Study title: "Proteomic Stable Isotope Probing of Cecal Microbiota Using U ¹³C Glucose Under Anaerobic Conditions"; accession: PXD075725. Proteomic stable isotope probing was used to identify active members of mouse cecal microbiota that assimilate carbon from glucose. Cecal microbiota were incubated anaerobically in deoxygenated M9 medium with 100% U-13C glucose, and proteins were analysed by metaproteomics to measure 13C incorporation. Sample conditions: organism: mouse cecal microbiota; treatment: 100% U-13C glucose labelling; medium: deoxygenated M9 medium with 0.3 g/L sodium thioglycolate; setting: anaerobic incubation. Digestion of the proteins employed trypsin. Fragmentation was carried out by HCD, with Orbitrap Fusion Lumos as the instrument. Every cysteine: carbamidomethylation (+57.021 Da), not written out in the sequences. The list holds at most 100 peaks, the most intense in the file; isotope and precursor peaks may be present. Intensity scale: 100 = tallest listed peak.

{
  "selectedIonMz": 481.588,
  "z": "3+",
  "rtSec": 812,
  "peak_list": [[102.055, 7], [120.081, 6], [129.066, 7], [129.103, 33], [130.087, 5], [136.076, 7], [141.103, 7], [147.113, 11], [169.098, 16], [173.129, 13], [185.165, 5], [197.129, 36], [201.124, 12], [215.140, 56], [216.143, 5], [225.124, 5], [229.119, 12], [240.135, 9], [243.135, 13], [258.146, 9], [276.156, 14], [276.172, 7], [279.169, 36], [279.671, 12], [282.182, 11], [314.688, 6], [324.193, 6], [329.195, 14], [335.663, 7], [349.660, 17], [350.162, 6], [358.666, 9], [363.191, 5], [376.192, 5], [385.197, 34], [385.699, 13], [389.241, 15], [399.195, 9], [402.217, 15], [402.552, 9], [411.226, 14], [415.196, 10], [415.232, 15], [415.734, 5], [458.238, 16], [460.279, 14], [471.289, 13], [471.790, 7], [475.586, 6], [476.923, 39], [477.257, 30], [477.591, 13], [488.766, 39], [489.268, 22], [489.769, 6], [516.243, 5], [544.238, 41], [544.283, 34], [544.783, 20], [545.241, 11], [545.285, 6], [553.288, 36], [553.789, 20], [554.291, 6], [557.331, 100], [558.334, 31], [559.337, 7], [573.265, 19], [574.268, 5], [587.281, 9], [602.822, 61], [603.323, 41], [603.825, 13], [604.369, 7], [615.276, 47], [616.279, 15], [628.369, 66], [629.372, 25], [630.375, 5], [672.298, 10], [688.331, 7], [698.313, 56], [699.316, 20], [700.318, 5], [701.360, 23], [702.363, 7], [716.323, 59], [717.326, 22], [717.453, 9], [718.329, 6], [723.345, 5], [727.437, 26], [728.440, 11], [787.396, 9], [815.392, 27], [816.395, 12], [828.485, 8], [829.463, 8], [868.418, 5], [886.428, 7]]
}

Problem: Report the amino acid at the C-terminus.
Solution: K (lysine).

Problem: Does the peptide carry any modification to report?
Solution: No, none to report.

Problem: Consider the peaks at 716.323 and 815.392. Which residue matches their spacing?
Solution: Here the gap is 99.069, a match for valine (V) with its residue mass of 99.068.

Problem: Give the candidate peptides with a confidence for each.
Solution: REEEATVAPAIEK
Confidence: 99%

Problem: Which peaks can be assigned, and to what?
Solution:
m/z 147.113: y1
m/z 276.156: y2
m/z 389.241: y3
m/z 460.279: y4
m/z 557.331: y5
m/z 279.169: y5^2
m/z 628.369: y6
m/z 314.688: y6^2
m/z 727.437: y7
m/z 828.485: y8
m/z 415.196: b3
m/z 544.238: b4
m/z 615.276: b5
m/z 716.323: b6
m/z 358.666: b6^2
m/z 815.392: b7
m/z 886.428: b8
m/z 129.103: y1-18
m/z 130.087: y1-17
m/z 258.146: y2-18
m/z 698.313: b6-18
m/z 349.660: b6-18^2
m/z 399.195: b7-18^2
m/z 868.418: b8-18
m/z 516.243: a4
m/z 587.281: a5
m/z 688.331: a6
m/z 787.396: a7
m/z 475.586: p-18^3
m/z 141.103: internal-AP-28
m/z 169.098: internal-AP
m/z 173.129: internal-TV-28
m/z 201.124: internal-TV
m/z 215.140: internal-IE-28
m/z 225.124: internal-IE-18
m/z 240.135: internal-APA
m/z 243.135: internal-IE
m/z 282.182: internal-PAI
m/z 411.226: internal-PAIE
m/z 102.055: Imm-E
m/z 216.143: internal-IE-28 isotope
m/z 279.671: y5^2 isotope
m/z 350.162: b6-18^2 isotope
m/z 545.241: b4 isotope
m/z 558.334: y5 isotope
m/z 559.337: y5 2nd isotope
m/z 616.279: b5 isotope
m/z 629.372: y6 isotope
m/z 630.375: y6 2nd isotope
m/z 699.316: b6-18 isotope
m/z 700.318: b6-18 2nd isotope
m/z 717.326: b6 isotope
m/z 718.329: b6 2nd isotope
m/z 728.440: y7 isotope
m/z 816.395: b7 isotope

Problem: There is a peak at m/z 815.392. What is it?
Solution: m/z 815.392, ion b7, the first 7 residues (REEEATV), charge 1+.

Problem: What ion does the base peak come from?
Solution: m/z 557.331 is assigned as y5, that is, the last 5 residues (PAIEK), charge 1+.

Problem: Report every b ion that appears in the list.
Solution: b3, b4, b5, b6, b7 and b8.